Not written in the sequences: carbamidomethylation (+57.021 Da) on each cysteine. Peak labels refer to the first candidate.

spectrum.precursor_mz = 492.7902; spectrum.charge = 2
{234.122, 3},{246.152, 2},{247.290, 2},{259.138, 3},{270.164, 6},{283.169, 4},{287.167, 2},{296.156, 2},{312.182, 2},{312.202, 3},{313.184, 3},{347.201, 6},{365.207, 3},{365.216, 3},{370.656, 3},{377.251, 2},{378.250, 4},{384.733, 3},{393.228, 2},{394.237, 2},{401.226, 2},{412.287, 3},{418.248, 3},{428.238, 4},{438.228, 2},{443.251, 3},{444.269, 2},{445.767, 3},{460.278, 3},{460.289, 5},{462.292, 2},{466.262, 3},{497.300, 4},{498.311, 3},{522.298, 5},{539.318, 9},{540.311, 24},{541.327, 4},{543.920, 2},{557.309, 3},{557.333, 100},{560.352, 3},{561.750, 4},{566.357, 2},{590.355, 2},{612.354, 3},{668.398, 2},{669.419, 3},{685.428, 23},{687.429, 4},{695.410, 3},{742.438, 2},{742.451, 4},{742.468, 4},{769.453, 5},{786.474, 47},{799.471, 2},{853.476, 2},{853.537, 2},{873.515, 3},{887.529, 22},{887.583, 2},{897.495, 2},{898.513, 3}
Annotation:
| m/z | ion |
|---|---|
| 246.152 | y2 |
| 270.164 | y5-H2O^2 |
| 347.201 | y3 |
| 384.733 | y7-H2O^2 |
| 428.238 | b4 |
| 443.251 | y4-NH3 |
| 444.269 | y8^2 |
| 460.289 | y4 |
| 539.318 | y5-H2O |
| 540.311 | y5-NH3 |
| 557.333 | y5 |
| 668.398 | y6-NH3 |
| 685.428 | y6 |
| 769.453 | y7-NH3 |
| 786.474 | y7 |
| 887.529 | y8 |
Shortlist:
1. PTTKPLTAR, probability 99%
Elemental formula: C43H77N13O13; Intensity explained: 66%; Bond coverage: 7 of 8; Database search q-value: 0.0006; Peptide ends: one end was not made by the enzyme; Stretches of unproven order: A8-R9

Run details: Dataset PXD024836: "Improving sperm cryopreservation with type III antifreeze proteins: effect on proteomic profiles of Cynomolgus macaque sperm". Sample conditions: organism: Macaca fascicularis; material: sperm. Enzyme: trypsin. The mass spectrometer was timsTOF Pro.